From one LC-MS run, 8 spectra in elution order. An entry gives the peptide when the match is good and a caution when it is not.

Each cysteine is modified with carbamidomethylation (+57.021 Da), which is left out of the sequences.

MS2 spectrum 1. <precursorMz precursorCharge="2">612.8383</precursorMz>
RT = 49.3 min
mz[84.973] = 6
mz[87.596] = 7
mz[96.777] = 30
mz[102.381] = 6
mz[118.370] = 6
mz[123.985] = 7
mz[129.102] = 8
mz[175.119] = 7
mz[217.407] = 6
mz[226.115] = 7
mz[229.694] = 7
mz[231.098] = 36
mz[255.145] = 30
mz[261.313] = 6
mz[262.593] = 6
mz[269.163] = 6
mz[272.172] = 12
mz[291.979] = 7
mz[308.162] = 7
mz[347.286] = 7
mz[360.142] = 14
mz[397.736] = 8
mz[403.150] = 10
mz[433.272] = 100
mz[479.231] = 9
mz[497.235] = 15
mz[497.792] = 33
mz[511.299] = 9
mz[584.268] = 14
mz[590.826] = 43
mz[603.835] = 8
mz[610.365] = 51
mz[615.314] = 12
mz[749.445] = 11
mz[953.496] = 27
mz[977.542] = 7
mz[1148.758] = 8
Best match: TEEVRPLQPR
Confidence: very strong
Modifications: none
Elemental formula: C52H89N17O17
Precursor neutral mass: 1223.662 Da
Fragment assignments:
- y7++, 433.272
- y5, 610.365
- b2, 231.098
- y8++, 497.792
- y2-NH3, 255.145
- b8, 953.496
- b3, 360.142
- b5, 615.314
- y2, 272.172
- y6-NH3, 749.445
- precursor-H2O++, 603.835
- y8-NH3, 977.542
- y1, 175.119
- b5++, 308.162

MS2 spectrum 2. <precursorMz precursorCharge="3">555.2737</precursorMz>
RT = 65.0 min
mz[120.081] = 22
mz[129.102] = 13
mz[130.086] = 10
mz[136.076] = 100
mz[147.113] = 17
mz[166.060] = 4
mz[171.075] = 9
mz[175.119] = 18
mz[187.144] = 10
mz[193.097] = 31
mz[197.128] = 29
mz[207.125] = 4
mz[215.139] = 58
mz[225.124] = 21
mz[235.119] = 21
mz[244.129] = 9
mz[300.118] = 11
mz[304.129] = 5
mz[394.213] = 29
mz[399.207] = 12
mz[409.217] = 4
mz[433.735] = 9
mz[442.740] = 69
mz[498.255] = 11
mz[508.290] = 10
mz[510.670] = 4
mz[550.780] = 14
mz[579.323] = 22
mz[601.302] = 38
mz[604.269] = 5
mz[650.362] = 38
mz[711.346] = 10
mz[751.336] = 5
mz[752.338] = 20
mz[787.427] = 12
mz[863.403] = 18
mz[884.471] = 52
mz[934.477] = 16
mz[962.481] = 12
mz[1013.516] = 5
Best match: ELGYTSEPHAAVAYR
Confidence: very strong
Modifications: none
Elemental formula: C74H110N20O24
Precursor neutral mass: 1662.799 Da
Fragment assignments:
- Imm-Y, 136.076
- y8++, 442.740
- a2, 215.139
- y8, 884.471
- y6, 650.362
- y11++, 601.302
- y7++, 394.213
- y5, 579.323
- b2-H2O, 225.124
- internal-PH, 235.119
- y1, 175.119
- y10++, 550.780
- y7, 787.427
- y9-H2O++, 498.255
- y13++, 711.346
- y4, 508.290
- y9, 1013.516
- y3, 409.217
- internal-PH-CO, 207.125

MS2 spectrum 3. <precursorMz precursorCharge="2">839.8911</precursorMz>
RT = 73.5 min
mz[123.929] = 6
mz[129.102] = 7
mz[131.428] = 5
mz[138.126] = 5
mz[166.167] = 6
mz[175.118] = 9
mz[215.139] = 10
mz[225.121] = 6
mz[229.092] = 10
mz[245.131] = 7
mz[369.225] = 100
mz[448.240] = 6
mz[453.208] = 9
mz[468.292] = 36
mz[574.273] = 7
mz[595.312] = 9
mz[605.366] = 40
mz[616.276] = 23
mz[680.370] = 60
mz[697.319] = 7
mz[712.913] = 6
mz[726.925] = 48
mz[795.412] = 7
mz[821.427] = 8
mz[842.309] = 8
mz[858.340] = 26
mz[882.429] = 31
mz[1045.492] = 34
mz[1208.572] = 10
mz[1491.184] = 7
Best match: ELGGNYYSDPDVPPR
Confidence: very strong
Modifications: none
Elemental formula: C74H107N19O26
Precursor neutral mass: 1677.768 Da
Fragment assignments:
- y3, 369.225
- y6, 680.370
- y4, 468.292
- y9, 1045.492
- y8, 882.429
- b6-H2O, 616.276
- a2, 215.139
- internal-GGN, 229.092
- b5-H2O, 453.208
- y1, 175.118
- b2-H2O, 225.121

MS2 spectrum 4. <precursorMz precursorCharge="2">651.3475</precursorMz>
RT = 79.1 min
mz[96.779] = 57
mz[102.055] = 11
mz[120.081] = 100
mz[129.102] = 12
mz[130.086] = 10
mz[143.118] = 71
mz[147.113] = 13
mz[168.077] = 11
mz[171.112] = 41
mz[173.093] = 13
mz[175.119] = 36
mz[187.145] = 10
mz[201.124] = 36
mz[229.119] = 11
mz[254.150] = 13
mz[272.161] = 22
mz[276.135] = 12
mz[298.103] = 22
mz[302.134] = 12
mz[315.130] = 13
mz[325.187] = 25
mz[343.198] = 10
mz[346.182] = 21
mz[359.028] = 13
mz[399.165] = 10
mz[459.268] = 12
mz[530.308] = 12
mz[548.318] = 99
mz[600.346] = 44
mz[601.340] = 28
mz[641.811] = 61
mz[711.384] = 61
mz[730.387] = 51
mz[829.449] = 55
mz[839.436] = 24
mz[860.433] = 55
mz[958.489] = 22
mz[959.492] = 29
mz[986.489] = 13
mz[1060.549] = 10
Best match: GLATVEMPVATGR
Confidence: strong
Modifications: none
Elemental formula: C55H96N16O18S
Precursor neutral mass: 1300.680 Da
Fragment assignments:
- a2, 143.118
- y8, 860.433
- y6, 600.346
- b2, 171.112
- y1, 175.119
- y9, 959.492
- b4-H2O, 325.187
- Imm-E, 102.055
- b4, 343.198
- y10, 1060.549
Looks chimeric with: AVTAEVEAALGNR (2+, m/z 650.85): b3 272.161, y3 346.182, y4 459.268, y5 530.308, y6 601.340, y7 730.387, y8 829.449

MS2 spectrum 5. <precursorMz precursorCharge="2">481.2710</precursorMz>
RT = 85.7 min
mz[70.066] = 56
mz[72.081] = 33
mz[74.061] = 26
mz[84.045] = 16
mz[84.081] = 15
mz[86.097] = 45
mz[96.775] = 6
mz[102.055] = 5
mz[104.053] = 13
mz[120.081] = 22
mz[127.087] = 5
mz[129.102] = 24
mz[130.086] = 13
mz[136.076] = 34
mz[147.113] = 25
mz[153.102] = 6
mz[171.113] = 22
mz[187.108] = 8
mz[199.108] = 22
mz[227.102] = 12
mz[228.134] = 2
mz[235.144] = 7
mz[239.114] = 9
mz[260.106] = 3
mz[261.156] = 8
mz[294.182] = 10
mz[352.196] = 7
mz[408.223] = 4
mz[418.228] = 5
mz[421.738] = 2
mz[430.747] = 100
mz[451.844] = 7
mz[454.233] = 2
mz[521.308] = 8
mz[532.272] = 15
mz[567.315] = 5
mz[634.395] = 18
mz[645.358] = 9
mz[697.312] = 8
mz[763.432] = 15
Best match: TPELNLFK
Confidence: very strong
Modifications: none
Elemental formula: C45H72N10O13
Precursor neutral mass: 960.527 Da
Fragment assignments:
- y7++, 430.747
- Imm-P, 70.066
- Imm-L/I, 86.097
- a1, 74.061
- y1, 147.113
- y1-H2O, 129.102
- Imm-F, 120.081
- a2, 171.113
- b2, 199.108
- y5, 634.395
- Imm-E-H2O, 84.045
- Imm-K-NH3, 84.081
- y6, 763.432
- y1-NH3, 130.086
- internal-PE, 227.102
- y2, 294.182
- y4, 521.308
- y4++, 261.156
- internal-PELNL, 567.315
- Imm-E, 102.055
- y7-H2O++, 421.738
- internal-LN, 228.134
Looks chimeric with: THLTEDVINAAEK (3+, m/z 480.92): b2 239.114, b3 352.196, y4 418.228, y5 532.272, y6 645.358, b6 697.312

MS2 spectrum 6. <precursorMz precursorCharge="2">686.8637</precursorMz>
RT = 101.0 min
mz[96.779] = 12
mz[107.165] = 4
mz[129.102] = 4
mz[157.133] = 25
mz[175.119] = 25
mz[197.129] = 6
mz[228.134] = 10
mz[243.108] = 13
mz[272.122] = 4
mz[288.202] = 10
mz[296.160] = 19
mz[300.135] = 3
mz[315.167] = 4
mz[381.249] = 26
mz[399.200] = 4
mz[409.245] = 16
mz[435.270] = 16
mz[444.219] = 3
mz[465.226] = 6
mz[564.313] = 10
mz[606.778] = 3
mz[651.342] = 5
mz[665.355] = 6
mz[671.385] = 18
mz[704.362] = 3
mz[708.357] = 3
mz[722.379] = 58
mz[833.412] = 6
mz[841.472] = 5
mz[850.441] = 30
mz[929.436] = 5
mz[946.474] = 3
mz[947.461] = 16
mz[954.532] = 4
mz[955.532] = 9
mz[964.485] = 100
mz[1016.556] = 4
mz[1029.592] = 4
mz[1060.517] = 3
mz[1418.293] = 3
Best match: (pyro)-QIAINQGTEFIR
Confidence: very strong
Modifications: cyclisation to pyroglutamate on the N-terminus
Elemental formula: C61H97N17O19
Precursor neutral mass: 1371.713 Da
Fragment assignments:
- y8, 964.485
- y6, 722.379
- y7, 850.441
- a4, 381.249
- y1, 175.119
- b3, 296.160
- b4, 409.245
- y8-NH3, 947.461
- y3, 435.270
- internal-NQ, 243.108
- internal-IN, 228.134
- y4, 564.313
- y2, 288.202
- y5, 665.355
- y7-NH3, 833.412
- a2, 197.129
- b6, 651.342
- y6-H2O, 704.362
- b7, 708.357
- y8-H2O, 946.474

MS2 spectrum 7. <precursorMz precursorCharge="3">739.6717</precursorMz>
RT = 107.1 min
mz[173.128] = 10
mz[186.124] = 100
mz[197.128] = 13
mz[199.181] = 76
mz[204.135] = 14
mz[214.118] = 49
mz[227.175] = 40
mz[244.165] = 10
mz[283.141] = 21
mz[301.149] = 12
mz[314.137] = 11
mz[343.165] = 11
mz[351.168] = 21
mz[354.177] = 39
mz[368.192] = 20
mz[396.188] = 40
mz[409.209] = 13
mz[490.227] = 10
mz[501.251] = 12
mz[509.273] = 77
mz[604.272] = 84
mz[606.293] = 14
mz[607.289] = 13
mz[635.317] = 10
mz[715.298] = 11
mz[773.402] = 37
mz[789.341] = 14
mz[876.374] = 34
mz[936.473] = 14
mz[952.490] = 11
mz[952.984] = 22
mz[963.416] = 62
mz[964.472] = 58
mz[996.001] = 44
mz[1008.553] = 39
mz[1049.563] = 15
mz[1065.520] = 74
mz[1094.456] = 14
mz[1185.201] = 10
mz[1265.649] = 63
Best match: (pyro)-QLGNLNPQQFMSGSQGGGNDGK
Confidence: strong
Modifications: cyclisation to pyroglutamate on the N-terminus
Elemental formula: C91H141N29O34S
Precursor neutral mass: 2215.993 Da
Fragment assignments:
- y2-H2O, 186.124
- y7, 604.272
- b5, 509.273
- y11, 963.416
- b4, 396.188
- internal-PQQ, 354.177
- a4, 368.192
- y16-NH3++, 789.341
- y2, 204.135
- b6-NH3, 606.293
- y12, 1094.456
- a2, 197.128
- y3-H2O, 301.149
- internal-PQQF, 501.251
- y8-NH3, 715.298
- y5, 490.227

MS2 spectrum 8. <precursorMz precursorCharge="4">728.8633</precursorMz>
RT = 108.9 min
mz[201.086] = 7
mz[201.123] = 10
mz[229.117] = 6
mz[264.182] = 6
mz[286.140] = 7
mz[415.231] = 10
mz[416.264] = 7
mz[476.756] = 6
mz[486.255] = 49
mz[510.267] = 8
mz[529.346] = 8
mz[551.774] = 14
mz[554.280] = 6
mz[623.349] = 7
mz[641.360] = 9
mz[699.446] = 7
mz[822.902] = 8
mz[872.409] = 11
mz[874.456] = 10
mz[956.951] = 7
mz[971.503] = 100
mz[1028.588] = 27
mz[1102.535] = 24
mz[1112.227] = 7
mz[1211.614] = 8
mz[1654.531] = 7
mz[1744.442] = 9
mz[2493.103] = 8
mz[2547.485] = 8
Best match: QLQSALVETAQNNQDAVMPGYTHLQR
Confidence: weak
Precursor neutral mass: 2911.424 Da
Fragment assignments:
- y8, 971.503
- y8++, 486.255
- y9, 1102.535
- y9++, 551.774
- y15++, 872.409
- y7, 874.456
- internal-VE-CO, 201.123
- b6, 641.360
- b5-H2O, 510.267
- internal-DAV, 286.140
- y3, 416.264
- b6-H2O, 623.349
- internal-VE, 229.117

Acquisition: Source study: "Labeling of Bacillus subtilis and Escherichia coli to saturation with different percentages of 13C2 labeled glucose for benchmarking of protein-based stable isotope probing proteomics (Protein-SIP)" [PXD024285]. The study covers Escherichia coli and Bacillus subtilis subsp. subtilis 6051-HGW. Benchmark for protein-based stable isotope probing: Escherichia coli and Bacillus subtilis pure cultures were grown to saturation labeling with glucose in which 0 to 10% was replaced by single-carbon labeled 13C2 glucose (eight levels, triplicate cultures). Proteomes were measured to test algorithms estimating 13C content of peptides. The sample: strain: K12; material: cells; medium: M9 minimal medium with glucose; treatment: glucose-2-13C labeling; dose: 0% 13C2 glucose (natural abundance). Digestion: trypsin. MS instrument: Q Exactive Plus | fragmentation: HCD.